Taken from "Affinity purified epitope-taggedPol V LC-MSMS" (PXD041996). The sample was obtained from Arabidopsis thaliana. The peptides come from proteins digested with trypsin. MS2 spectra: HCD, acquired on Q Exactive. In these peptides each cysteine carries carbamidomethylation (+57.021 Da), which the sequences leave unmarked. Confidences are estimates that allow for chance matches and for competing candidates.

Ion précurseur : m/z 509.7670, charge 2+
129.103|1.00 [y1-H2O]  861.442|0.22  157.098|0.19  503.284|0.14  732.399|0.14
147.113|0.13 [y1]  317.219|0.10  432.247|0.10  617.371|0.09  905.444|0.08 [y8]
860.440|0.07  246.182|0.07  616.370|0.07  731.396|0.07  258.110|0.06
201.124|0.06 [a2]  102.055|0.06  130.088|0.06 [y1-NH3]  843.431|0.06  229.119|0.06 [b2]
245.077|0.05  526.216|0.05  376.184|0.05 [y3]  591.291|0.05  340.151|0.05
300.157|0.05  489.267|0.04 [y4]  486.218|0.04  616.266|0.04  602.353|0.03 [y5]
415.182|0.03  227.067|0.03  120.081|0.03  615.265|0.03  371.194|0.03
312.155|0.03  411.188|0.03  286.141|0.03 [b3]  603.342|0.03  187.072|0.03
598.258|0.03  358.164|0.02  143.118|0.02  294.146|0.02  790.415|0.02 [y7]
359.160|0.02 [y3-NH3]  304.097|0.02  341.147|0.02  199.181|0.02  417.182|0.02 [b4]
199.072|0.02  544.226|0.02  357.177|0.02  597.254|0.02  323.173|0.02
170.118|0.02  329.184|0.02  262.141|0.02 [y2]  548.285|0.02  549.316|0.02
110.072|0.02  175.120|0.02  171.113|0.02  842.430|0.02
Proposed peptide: LN(+0.98)GMLLNDK
Estimated confidence: 0.99
Competing matches: none found
Modifications: deamidation on N2
Precursor mass error: +2.9 ppm
Matched intensity: 40%
Bonds covered: 8 of 8